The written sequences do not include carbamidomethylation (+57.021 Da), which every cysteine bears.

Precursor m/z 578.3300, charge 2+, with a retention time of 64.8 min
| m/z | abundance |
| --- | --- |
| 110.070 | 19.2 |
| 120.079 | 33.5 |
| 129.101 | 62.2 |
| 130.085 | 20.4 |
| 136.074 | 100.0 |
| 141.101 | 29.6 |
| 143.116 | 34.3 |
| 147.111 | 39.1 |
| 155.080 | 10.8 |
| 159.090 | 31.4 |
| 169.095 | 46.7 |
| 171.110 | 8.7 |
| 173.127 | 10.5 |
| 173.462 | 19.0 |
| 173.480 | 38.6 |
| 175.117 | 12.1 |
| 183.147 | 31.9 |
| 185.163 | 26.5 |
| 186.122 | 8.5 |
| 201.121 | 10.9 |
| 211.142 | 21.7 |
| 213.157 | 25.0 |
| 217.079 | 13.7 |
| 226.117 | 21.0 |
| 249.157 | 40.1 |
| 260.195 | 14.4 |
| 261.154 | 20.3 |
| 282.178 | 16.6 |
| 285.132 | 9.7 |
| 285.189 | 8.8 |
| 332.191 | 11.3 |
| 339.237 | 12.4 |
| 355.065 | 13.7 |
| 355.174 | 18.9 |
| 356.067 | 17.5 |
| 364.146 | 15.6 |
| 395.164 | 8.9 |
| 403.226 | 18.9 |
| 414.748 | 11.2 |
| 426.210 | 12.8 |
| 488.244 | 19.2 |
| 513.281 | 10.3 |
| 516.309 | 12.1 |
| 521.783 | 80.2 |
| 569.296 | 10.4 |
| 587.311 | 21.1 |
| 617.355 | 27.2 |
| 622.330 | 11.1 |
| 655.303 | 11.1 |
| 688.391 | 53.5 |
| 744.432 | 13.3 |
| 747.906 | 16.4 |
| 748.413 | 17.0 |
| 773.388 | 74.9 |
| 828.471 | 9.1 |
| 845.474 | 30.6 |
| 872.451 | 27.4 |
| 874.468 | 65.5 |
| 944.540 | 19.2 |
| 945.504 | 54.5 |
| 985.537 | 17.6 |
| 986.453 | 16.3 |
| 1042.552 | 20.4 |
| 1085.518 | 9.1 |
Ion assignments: 147.111 [y1 +K] | 261.154 [y2 +N] | 332.191 [y3 +A] | 403.226 [y4 +A] | 516.309 [y5 +I] | 617.355 [y6 +T] | 688.391 [y7 +A] | 874.468 [y8 +W] | 945.504 [y9 +A] | 1042.552 [y10 +P] | 521.783 [y10^2] | 211.142 [b2 +IP] | 282.178 [b3 +A] | 129.101 [y1-H2O] | 130.085 [y1-NH3] | 622.330 [b6-H2O] | 183.147 [a2] | 355.174 [internal PAW] | 426.210 [internal PAWA] | 159.090 [immonium W]
First choice: IPAWATIAANK, probability 0.99
Modifications: none; Elemental formula: C54H86N14O14; Calculated mass: 1154.6448 Da; Precursor error: +0.6 ppm; Intensity explained: 40%; Bonds covered: 10 of 10; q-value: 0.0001; Observed mass: 1154.645 Da

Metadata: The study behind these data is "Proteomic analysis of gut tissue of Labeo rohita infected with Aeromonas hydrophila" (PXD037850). The sample material stems from Labeo rohita. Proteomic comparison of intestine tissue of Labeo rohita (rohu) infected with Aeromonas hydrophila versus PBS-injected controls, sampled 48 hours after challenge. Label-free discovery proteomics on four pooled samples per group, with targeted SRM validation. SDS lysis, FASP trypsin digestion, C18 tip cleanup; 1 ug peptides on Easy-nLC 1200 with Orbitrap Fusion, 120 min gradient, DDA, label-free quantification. Sample conditions: material: intestine tissue; treatment: vehicle (PBS injection); time: 48 hours post infection. Digestion enzyme: trypsin. Instrument used: Orbitrap Fusion. Fragmentation used: HCD.